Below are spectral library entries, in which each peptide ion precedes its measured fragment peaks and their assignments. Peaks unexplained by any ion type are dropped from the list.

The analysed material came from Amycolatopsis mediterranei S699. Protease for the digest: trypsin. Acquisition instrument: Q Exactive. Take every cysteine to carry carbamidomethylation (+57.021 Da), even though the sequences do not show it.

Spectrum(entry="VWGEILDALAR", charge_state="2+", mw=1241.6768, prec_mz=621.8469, mz_values=np.array([86.097, 159.091, 175.118, 244.108, 258.160, 286.155, 300.155, 343.176, 373.150, 430.277, 444.222, 472.215, 545.304, 658.389, 771.473, 957.536, 1143.619]), intensity_values=np.array([78, 105, 59, 24, 244, 171, 45, 25, 69, 158, 19, 24, 127, 216, 194, 1000, 28]), label=["imm. L/I", "imm. W", "y1", "int WG", "a2", "b2", "int GEI", "b3", "int WGE", "y4", "a4", "b4", "y5", "y6", "y7", "y9", "y10"])
Reliability: 99%

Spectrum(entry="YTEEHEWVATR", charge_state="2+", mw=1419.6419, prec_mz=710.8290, mz_values=np.array([102.055, 110.071, 136.075, 175.118, 231.096, 237.122, 247.107, 249.097, 265.118, 267.108, 276.167, 347.204, 376.148, 378.139, 396.149, 446.270, 449.728, 505.745, 570.264, 629.294, 632.355, 660.256, 761.392, 789.300, 790.299, 898.446, 1027.488, 1156.530]), intensity_values=np.array([107, 491, 854, 743, 163, 609, 647, 114, 319, 303, 115, 698, 293, 97, 103, 535, 363, 397, 433, 146, 834, 160, 1000, 154, 155, 594, 175, 148]), label=["imm. E", "imm. H", "imm. Y", "y1", "int TE", "a2", "b2-H2O", "int EH-H2O", "b2", "int EH", "y2", "y3", "b3-H2O", "int EEH-H2O", "int EEH", "y4", "y7^2+", "y8-NH3^2+", "y9-NH3^2+", "y10^2+", "y5", "b5", "y6", "b6", "b6 isotope", "y7", "y8", "y9"])
Reliability: 99%

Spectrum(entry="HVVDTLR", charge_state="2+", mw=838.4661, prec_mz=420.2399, mz_values=np.array([72.081, 74.061, 86.097, 110.071, 158.092, 175.119, 187.145, 197.128, 209.139, 215.139, 237.134, 271.176, 288.202, 316.150, 318.193, 336.201, 372.227, 389.250, 451.228, 487.252, 504.276, 552.273, 586.320, 603.345, 702.414]), intensity_values=np.array([70, 12, 410, 1000, 47, 236, 22, 25, 762, 23, 377, 34, 11, 26, 50, 23, 11, 276, 27, 12, 85, 13, 27, 579, 276]), label=["imm. V", "imm. T", "imm. L/I", "imm. H", "y1-NH3", "y1", "int TL-CO", "int TL-H2O", "a2", "int TL", "b2", "y2-NH3", "y2", "int VDT", "b3-H2O", "b3", "y3-NH3", "y3", "b4", "y4-NH3", "y4", "b5", "y5-NH3", "y5", "y6"])
Reliability: 99%

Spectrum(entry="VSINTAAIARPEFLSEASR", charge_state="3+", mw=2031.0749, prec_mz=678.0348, mz_values=np.array([169.097, 175.119, 187.107, 282.180, 327.204, 631.824, 688.368, 723.888, 759.406, 809.927, 857.941, 858.443, 866.953, 923.494, 958.497, 967.011, 1035.495]), intensity_values=np.array([492, 239, 197, 134, 208, 179, 203, 494, 471, 439, 149, 292, 1000, 290, 117, 342, 123]), label=["b2-H2O", "y1", "b2", "b3-H2O", "int AAIA", "y11^2+", "y12^2+", "y13^2+", "y14^2+", "y15^2+", "y16-H2O^2+", "y16-NH3^2+", "y16^2+", "y17^2+", "y18-NH3^2+", "y18^2+", "y9"])
Reliability: 99%

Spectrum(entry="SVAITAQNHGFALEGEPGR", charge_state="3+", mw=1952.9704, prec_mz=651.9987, mz_values=np.array([157.133, 159.113, 173.091, 175.119, 185.128, 187.107, 197.128, 215.138, 243.134, 258.144, 268.165, 276.132, 286.175, 301.150, 312.166, 329.191, 515.255, 585.287, 644.294, 697.331, 697.824, 706.334, 741.858, 757.383, 783.375, 783.871, 792.380, 828.406, 840.408, 848.920, 875.432, 875.929, 884.441, 975.490, 1032.512, 1169.562, 1283.596]), intensity_values=np.array([165, 1000, 21, 66, 66, 470, 55, 100, 20, 356, 21, 18, 28, 26, 57, 315, 213, 76, 160, 24, 79, 22, 168, 121, 25, 108, 475, 101, 60, 167, 54, 82, 439, 85, 282, 94, 89]), label=["int AI-CO", "a2", "int TA", "y1", "int AI", "b2", "int IT-H2O", "int IT", "int LE", "b3", "int AIT-H2O", "int GFA", "int AIT", "int TAQ", "y3-NH3", "y3", "y5", "y11^2+", "y6", "y13-H2O^2+", "y13-NH3^2+", "y13^2+", "y14^2+", "y7", "y15-H2O^2+", "y15-NH3^2+", "y15^2+", "y8", "y16-NH3^2+", "y16^2+", "y17-H2O^2+", "y17-NH3^2+", "y17^2+", "y9", "y10", "y11", "y12"])
Reliability: 99%